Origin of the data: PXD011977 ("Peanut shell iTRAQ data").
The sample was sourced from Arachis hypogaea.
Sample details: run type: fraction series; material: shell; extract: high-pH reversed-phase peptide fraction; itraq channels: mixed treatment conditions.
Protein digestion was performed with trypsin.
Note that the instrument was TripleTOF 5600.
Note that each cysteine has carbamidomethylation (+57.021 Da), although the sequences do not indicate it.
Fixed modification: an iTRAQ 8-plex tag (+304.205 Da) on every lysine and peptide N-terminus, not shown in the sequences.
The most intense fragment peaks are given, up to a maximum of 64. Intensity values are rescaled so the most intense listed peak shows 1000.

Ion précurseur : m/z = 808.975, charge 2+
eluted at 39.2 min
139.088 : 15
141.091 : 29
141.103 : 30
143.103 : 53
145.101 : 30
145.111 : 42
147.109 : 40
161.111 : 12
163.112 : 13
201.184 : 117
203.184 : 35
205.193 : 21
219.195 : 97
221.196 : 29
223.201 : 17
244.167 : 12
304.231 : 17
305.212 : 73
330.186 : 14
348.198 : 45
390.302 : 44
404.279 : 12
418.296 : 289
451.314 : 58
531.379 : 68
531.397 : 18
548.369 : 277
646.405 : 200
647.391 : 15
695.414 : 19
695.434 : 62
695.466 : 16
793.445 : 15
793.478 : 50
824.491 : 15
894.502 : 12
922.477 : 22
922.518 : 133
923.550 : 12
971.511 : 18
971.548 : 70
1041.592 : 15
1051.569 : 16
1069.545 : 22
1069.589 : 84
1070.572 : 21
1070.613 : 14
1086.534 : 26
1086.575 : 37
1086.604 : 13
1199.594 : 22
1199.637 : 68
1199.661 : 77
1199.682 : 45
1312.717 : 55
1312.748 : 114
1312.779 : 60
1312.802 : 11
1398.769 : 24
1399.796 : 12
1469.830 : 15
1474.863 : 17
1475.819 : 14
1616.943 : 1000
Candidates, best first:
1. IIDFEFPK, 99%
Modifications: only the fixed ones | Chemical formula: C64[13C]14H121N15[15N]2O19 | Cleavages seen: 7 of 7 | Precursor neutral mass: 1615.935 Da | Order not fixed by the main ion series: none
Interpreted peaks:
tag ion 305.21
a1 390.30
b1 418.30
y1 451.31
b2 531.38
y2 548.37
b3 646.41
y3 695.43
b4 793.48
b5 922.52
y5 971.55
a6 1041.59
b6-18 1051.57
y6-17 1069.55
b6 1069.59
y6 1086.58
y7 1199.66
parent 1616.94